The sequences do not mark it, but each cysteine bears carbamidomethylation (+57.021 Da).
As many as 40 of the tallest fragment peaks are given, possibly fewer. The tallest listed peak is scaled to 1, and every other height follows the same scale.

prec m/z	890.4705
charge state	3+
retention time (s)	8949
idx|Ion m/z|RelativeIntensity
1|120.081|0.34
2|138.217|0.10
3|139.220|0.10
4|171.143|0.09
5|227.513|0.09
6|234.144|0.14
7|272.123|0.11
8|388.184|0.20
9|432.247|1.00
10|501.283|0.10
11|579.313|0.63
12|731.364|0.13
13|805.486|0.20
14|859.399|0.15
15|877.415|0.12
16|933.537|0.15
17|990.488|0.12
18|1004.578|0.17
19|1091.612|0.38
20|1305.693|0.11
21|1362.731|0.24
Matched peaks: [(234.14, "y2 +SK"), (432.25, "y4 +PT"), (579.31, "y5 +F"), (805.49, "y7 +LL"), (933.54, "y8 +Q"), (1004.58, "y9 +A"), (1091.61, "y10 +S"), (1305.69, "y12 +DV"), (1362.73, "y13 +G"), (388.18, "b4"), (877.42, "b9"), (990.49, "b10 +L"), (859.40, "b9-H2O"), (272.12, "int GDV"), (120.08, "immonium F")]
Peptide: TTNAIM(ox)TGALFGIGDVSAQLLFPTSK, probability 0.90
Formula: C119H193N29O38S | Calculated monoisotopic mass: 2668.3782 Da | Precursor error: +4.3 ppm | Bonds covered: 12 of 25 | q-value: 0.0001 | Neutral mass: 2668.390 Da

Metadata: The sample originates from Saccharomyces cerevisiae. Sample details: material: mitochondria. Proteins were cut into peptides with trypsin. Spectra from Orbitrap Exploris 480.